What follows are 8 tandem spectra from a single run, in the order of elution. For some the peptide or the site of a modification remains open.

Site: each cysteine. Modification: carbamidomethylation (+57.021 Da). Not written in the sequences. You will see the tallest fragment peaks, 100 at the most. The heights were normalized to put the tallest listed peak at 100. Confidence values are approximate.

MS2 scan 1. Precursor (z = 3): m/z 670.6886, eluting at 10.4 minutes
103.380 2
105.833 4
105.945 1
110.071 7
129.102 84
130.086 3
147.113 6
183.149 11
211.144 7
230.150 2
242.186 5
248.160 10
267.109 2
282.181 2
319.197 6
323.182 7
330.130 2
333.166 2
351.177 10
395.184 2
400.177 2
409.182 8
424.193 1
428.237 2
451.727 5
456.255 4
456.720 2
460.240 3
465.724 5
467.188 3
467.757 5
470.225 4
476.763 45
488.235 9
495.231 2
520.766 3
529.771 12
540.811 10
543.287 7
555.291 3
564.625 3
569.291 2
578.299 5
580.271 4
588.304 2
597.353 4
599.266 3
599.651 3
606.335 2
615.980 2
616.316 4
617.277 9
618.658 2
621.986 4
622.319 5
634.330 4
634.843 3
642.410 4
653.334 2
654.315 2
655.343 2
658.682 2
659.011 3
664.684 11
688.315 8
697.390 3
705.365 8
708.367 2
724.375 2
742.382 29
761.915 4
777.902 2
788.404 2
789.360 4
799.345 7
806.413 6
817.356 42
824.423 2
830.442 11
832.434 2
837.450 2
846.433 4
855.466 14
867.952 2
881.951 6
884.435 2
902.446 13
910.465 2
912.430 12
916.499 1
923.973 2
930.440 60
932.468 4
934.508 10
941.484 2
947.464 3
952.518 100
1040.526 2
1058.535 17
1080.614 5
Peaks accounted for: 147.113 y1; 248.160 y2; 319.197 y3; 456.255 y4; 543.287 y5; 742.382 y7; 855.466 y8; 428.237 y8 2+; 952.518 y9; 476.763 y9 2+; 1080.614 y10; 540.811 y10 2+; 597.353 y11 2+; 697.390 y13 2+; 761.915 y14 2+; 830.442 y15 2+; 599.651 y16 3+; 618.658 y17 3+; 351.177 b3; 488.235 b4; 617.277 b5; 688.315 b6; 817.356 b7; 409.182 b7 2+; 930.440 b8; 465.724 b8 2+; 1058.535 b9; 529.771 b9 2+; 578.299 b10 2+; 634.843 b11 2+; 777.902 b14 2+; 846.433 b15 2+; 881.951 b16 2+; 932.468 b17 2+; 130.086 y1-NH3; 230.150 y2-H2O; 653.334 y6-H2O; 654.315 y6-NH3; 724.375 y7-H2O; 837.450 y8-H2O; 934.508 y9-H2O; 467.757 y9-H2O 2+; 333.166 b3-H2O; 470.225 b4-H2O; 599.266 b5-H2O; 799.345 b7-H2O; 400.177 b7-H2O 2+; 912.430 b8-H2O; 456.720 b8-H2O 2+; 1040.526 b9-H2O; 520.766 b9-H2O 2+; 569.291 b10-H2O 2+; 129.102 a1; 323.182 a3; 460.240 a4; 789.360 a7; 902.446 a8; 664.684 prec-H2O 3+; 183.149 internal PL-CO; 211.144 internal PL; 242.186 internal IK; 267.109 internal HE; 282.181 internal PLA; 330.130 internal EAE; 424.193 internal AQSH; 467.188 internal HEAE; 634.330 internal PLAQSH; 110.071 immonium H
Suggested sequence: [+27.9949]-KGHHEAEIKPLAQSHATK - 45%; or [+27.9949]-KGHHEAELKPLAQSHATK - 30%
These differ only by I and L, which have the same mass.

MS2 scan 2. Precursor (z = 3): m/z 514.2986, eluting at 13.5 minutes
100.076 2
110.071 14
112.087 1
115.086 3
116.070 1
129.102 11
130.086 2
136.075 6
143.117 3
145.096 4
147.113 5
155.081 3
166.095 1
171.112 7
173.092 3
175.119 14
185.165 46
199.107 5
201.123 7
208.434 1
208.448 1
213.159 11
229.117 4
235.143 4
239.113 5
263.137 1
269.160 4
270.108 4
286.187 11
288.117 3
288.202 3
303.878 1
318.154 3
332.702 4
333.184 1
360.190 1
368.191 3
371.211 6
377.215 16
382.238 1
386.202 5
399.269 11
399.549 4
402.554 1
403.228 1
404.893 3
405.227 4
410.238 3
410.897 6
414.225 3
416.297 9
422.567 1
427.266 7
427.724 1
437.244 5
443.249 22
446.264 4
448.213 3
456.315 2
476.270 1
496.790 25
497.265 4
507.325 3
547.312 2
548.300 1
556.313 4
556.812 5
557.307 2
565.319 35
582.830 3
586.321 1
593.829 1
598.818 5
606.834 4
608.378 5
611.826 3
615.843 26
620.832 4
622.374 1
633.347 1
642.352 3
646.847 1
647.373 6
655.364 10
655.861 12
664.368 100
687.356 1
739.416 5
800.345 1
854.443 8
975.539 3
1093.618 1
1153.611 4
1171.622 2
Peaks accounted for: 175.119 y1; 332.702 y5 2+; 382.238 y6 2+; 446.264 y7 2+; 496.790 y8 2+; 565.319 y9 2+; 615.843 y10 2+; 410.897 y10 3+; 664.368 y11 2+; 443.249 y11 3+; 476.270 y12 3+; 213.159 b2; 647.373 y5-NH3; 975.539 y8-NH3; 556.313 y9-H2O 2+; 606.834 y10-H2O 2+; 655.364 y11-H2O 2+; 655.861 y11-NH3 2+; 185.165 a2; 171.112 internal PT-CO; 199.107 internal PT; 239.113 internal TH; 110.071 immonium H; 112.087 immonium R-NH3; 556.812 y9-H2O 2+ 13C
Suggested sequence: LVPTHTQVPVHRR with an M+1 precursor - 99%
Modified residues: none
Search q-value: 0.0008
Order not shown by the fragments: P9-R12

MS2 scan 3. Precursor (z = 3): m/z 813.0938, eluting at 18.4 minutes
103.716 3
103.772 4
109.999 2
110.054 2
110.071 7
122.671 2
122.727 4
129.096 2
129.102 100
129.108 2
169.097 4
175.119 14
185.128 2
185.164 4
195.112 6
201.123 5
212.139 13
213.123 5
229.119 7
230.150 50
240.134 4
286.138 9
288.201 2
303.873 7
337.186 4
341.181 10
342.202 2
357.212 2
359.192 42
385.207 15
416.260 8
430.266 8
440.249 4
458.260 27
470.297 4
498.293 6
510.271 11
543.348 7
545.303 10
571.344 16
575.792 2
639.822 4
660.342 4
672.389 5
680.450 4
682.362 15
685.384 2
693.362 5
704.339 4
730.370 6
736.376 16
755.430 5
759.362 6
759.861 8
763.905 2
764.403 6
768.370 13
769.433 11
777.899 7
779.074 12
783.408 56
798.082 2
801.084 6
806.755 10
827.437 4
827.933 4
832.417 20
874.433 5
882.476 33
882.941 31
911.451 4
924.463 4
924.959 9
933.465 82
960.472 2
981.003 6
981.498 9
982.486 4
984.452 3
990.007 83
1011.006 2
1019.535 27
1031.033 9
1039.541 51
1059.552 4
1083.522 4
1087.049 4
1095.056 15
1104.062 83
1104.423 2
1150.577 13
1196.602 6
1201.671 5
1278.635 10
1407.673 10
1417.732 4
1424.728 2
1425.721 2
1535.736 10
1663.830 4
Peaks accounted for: 175.119 y1; 288.201 y2; 416.260 y3; 545.303 y4; 682.362 y5; 783.408 y6; 882.476 y7; 1019.535 y8; 510.271 y8 2+; 1150.577 y9; 575.792 y9 2+; 1278.635 y10; 639.822 y10 2+; 1407.673 y11; 704.339 y11 2+; 1535.736 y12; 768.370 y12 2+; 1663.830 y13; 832.417 y13 2+; 882.941 y14 2+; 933.465 y15 2+; 990.007 y16 2+; 1039.541 y17 2+; 693.362 y17 3+; 1104.062 y18 2+; 736.376 y18 3+; 779.074 y19 3+; 230.150 b2; 359.192 b3; 458.260 b4; 571.344 b5; 672.389 b6; 1417.732 b12; 777.899 b13 2+; 827.437 b14 2+; 1011.006 b17 2+; 759.362 y12-H2O 2+; 759.861 y12-NH3 2+; 874.433 y14-NH3 2+; 924.463 y15-H2O 2+; 924.959 y15-NH3 2+; 981.003 y16-H2O 2+; 981.498 y16-NH3 2+; 1031.033 y17-NH3 2+; 1095.056 y18-H2O 2+; 212.139 b2-H2O; 213.123 b2-NH3; 341.181 b3-H2O; 440.249 b4-H2O; 755.430 b7-H2O; 430.266 a4; 543.348 a5; 806.755 prec-H2O 3+; 201.123 internal VT; 229.119 internal EV; 342.202 internal EVI; 357.212 internal KEV; 470.297 internal KEVI; 110.071 immonium H; 827.933 b14 2+ 13C
Suggested sequence: TKEVITTKQEQMHVTHEQIR with an M+1 precursor - 99%
Modified residues: none
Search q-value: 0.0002
Order not shown by the fragments: none

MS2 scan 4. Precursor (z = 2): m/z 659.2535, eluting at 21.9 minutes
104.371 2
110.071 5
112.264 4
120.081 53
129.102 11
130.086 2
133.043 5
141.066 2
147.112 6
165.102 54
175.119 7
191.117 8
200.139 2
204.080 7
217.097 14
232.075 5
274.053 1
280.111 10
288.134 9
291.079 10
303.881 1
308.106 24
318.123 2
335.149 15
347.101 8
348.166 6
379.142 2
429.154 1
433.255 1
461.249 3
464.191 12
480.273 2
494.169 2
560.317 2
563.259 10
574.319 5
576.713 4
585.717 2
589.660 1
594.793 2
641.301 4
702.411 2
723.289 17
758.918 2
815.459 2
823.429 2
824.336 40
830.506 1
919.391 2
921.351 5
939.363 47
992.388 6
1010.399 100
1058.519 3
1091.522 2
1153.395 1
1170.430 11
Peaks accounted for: 175.119 y1; 335.149 y2; 464.191 y3; 563.259 y4; 723.289 y5; 824.336 y6; 939.363 y7; 1010.399 y8; 1170.430 y9; 585.717 y9 2+; 308.106 b2; 379.142 b3; 494.169 b4; 318.123 y2-NH3; 921.351 y7-H2O; 992.388 y8-H2O; 1153.395 y9-NH3; 576.713 y9-H2O 2+; 280.111 a2; 204.080 internal CA-CO; 232.075 internal CA; 347.101 internal CAN[+0.9840]; 120.081 immonium F; 133.043 immonium C(cam)
Suggested sequence: FCAN[+0.9840]TCVECR - 99%
Modified residues: deamidation on N4
Mass error: -1.8 ppm
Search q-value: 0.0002
Order not shown by the fragments: none

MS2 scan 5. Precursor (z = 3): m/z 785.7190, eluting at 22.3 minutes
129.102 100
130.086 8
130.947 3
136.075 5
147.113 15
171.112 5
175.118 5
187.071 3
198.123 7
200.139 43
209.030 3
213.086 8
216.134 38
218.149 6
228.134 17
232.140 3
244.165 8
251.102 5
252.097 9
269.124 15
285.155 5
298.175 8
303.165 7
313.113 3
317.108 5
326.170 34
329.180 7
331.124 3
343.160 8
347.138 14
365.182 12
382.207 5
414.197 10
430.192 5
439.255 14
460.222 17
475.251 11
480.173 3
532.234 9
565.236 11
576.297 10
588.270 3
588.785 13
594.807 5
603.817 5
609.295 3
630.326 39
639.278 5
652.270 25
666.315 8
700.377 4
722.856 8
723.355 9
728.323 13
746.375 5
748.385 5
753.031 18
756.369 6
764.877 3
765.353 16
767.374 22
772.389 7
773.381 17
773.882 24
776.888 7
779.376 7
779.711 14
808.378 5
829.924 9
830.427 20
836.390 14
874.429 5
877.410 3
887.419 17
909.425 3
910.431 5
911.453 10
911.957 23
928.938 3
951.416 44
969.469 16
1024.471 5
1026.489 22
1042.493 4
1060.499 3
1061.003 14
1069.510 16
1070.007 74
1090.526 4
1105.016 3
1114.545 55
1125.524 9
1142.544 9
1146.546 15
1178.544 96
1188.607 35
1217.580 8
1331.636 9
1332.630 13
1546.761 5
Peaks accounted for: 147.113 y1; 218.149 y2; 746.375 y6; 874.429 y7; 1146.546 y10; 1217.580 y11; 609.295 y11 2+; 1331.636 y12; 666.315 y12 2+; 722.856 y13 2+; 773.381 y14 2+; 829.924 y15 2+; 911.453 y16 2+; 1069.510 y19 2+; 216.134 b2; 303.165 b3; 532.234 b5; 808.378 b7; 909.425 b8; 129.102 y1-H2O; 130.086 y1-NH3; 200.139 y2-H2O; 329.180 y3-NH3; 365.182 y6-NH3 2+; 764.877 y14-NH3 2+; 1060.499 y19-H2O 2+; 1061.003 y19-NH3 2+; 198.123 b2-H2O; 285.155 b3-H2O; 779.376 prec-NH3 3+; 136.075 immonium Y; 723.355 y13 2+ 13C; 773.882 y14 2+ 13C; 779.711 prec-NH3 3+ 13C; 830.427 y15 2+ 13C; 910.431 b8 13C; 911.957 y16 2+ 13C; 1070.007 y19 2+ 13C; 1332.630 y12 13C
Suggested sequence: SKSNDYLTLNAGSQQERDQAK with an M+2 precursor - 99%
Modified residues: none
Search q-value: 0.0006
Order not shown by the fragments: S1-K2, N4-D5, G12-Q14, E16-Q19

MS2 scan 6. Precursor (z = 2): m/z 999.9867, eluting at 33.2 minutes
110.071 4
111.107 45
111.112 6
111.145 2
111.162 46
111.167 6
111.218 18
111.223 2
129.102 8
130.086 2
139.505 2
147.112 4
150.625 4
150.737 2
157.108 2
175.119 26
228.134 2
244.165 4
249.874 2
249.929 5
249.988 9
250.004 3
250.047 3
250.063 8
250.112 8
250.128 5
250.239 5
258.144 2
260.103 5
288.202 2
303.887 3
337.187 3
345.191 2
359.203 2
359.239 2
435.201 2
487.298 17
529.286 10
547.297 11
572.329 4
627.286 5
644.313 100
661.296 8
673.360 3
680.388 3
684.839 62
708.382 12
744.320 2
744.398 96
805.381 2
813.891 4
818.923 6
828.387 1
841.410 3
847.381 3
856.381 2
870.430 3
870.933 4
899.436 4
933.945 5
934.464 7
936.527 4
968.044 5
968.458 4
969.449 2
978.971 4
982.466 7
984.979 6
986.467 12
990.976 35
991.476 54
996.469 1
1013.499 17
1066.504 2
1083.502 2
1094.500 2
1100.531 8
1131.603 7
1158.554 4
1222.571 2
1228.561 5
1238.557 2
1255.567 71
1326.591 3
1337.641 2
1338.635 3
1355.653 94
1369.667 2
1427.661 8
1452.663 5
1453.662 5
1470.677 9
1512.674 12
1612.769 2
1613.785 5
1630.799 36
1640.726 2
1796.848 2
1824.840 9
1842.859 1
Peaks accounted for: 175.119 y1; 288.202 y2; 359.239 y3; 487.298 y4; 673.360 y6; 744.398 y7; 1013.499 y10; 1100.531 y11; 1355.653 y14; 1470.677 y15; 813.891 y16 2+; 870.430 y17 2+; 260.103 b2; 529.286 b4; 644.313 b5; 899.436 b8; 986.467 b9; 1255.567 b12; 1326.591 b13; 1512.674 b15; 1640.726 b16; 856.381 b17 2+; 1824.840 b18; 157.108 y1-H2O; 841.410 y8-H2O; 996.469 y10-NH3; 1337.641 y14-H2O; 1338.635 y14-NH3; 1452.663 y15-H2O; 1453.662 y15-NH3; 805.381 y16-NH3 2+; 627.286 b5-NH3; 968.458 b9-H2O; 969.449 b9-NH3; 1066.504 b10-NH3; 847.381 b17-H2O 2+; 345.191 a3; 1796.848 a18; 990.976 prec-H2O 2+; 991.476 prec-NH3 2+; 870.933 y17 2+ 13C
Suggested sequence: GW[+15.9949]LRDPSASPGDAGEQAIR - 75%

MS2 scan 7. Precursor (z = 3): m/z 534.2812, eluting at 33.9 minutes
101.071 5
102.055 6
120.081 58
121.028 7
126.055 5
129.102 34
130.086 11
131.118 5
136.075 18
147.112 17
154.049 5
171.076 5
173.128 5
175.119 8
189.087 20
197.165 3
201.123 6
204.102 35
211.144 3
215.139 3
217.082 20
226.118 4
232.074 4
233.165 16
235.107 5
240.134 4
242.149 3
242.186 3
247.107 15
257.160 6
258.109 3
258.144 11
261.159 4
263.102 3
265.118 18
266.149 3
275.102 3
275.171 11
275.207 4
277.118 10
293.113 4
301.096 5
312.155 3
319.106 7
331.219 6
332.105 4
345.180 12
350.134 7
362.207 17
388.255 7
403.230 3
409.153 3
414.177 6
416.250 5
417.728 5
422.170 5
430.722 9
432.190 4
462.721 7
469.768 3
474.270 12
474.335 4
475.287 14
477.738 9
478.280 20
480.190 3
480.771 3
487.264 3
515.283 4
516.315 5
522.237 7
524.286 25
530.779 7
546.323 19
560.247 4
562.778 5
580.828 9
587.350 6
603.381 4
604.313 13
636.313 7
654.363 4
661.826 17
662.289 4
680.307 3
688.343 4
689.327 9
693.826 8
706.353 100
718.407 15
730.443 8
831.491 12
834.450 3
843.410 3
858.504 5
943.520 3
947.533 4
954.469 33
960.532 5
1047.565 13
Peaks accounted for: 147.112 y1; 275.207 y2; 474.335 y4; 603.381 y5; 718.407 y6; 831.491 y7; 416.250 y7 2+; 960.532 y8; 480.771 y8 2+; 1047.565 y9; 524.286 y9 2+; 580.828 y10 2+; 654.363 y11 2+; 293.113 b2; 129.102 y1-H2O; 130.086 y1-NH3; 515.283 y9-H2O 2+; 275.102 b2-H2O; 422.170 b3-H2O; 102.055 a1; 265.118 a2; 120.081 immonium F; 136.075 immonium Y
Suggested sequence: EYFLSEIDEAKKK with an M+1 precursor - 99%
Modified residues: none
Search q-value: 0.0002
Order not shown by the fragments: E1-Y2, A10-K11

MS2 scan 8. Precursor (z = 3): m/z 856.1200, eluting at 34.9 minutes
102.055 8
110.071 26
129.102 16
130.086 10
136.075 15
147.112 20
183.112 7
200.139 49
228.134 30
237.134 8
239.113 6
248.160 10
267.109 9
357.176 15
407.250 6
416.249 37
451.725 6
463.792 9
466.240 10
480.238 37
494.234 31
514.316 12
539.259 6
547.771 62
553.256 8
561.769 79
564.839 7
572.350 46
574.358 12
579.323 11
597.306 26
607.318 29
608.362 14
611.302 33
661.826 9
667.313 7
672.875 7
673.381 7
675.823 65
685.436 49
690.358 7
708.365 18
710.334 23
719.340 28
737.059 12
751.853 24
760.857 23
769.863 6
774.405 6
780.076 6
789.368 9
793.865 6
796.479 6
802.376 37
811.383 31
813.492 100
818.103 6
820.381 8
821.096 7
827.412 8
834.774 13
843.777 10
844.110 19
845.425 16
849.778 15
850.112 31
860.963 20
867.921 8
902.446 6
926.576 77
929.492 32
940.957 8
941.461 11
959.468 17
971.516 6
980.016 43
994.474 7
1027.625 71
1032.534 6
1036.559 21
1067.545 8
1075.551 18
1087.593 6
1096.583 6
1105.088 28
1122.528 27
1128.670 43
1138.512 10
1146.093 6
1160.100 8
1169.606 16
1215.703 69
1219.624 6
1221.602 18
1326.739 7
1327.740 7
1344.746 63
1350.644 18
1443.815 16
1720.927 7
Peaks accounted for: 147.112 y1; 248.160 y2; 416.249 y4; 572.350 y5; 685.436 y6; 813.492 y7; 407.250 y7 2+; 926.576 y8; 463.792 y8 2+; 1027.625 y9; 514.316 y9 2+; 1128.670 y10; 564.839 y10 2+; 1215.703 y11; 1344.746 y12; 672.875 y12 2+; 1443.815 y13; 1720.927 y16; 860.963 y16 2+; 929.492 y17 2+; 980.016 y18 2+; 1036.559 y19 2+; 1105.088 y20 2+; 737.059 y20 3+; 1169.606 y21 2+; 780.076 y21 3+; 228.134 b2; 357.176 b3; 494.234 b4; 607.318 b5; 708.365 b6; 845.425 b7; 902.446 b8; 451.725 b8 2+; 959.468 b9; 480.238 b9 2+; 1122.528 b10; 561.769 b10 2+; 1221.602 b11; 611.302 b11 2+; 1350.644 b12; 675.823 b12 2+; 719.340 b13 2+; 769.863 b14 2+; 820.381 b15 2+; 940.957 b17 2+; 1075.551 b19 2+; 129.102 y1-H2O; 130.086 y1-NH3; 1326.739 y12-H2O; 1096.583 y20-NH3 2+; 690.358 b6-H2O; 827.412 b7-H2O; 941.461 b9-H2O; 553.256 b10-NH3 2+; 667.313 b12-NH3 2+; 710.334 b13-H2O 2+; 760.857 b14-H2O 2+; 811.383 b15-H2O 2+; 867.921 b16-H2O 2+; 200.139 a2; 466.240 a4; 579.323 a5; 849.778 prec-H2O 3+; 850.112 prec-NH3 3+; 239.113 internal TH; 267.109 internal EH; 102.055 immonium E; 110.071 immonium H; 136.075 immonium Y; 673.381 y12 2+ 13C; 1327.740 y12-H2O 13C
Suggested sequence: NLEHLTHGGYVESTTLQIRPATK with an M+1 precursor - 99%
Modified residues: none
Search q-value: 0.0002
Order not shown by the fragments: N1-L2, P20-A21

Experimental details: Origin (species): Homo sapiens. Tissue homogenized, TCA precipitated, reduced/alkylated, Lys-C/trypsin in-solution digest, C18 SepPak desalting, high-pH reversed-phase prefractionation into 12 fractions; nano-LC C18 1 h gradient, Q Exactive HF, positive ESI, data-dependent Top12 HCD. Conditions of this sample: material: right atrium biopsy; clinical group: mitral valve regurgitation; fraction: 3. Digest: trypsin. Method used for fragmentation: HCD.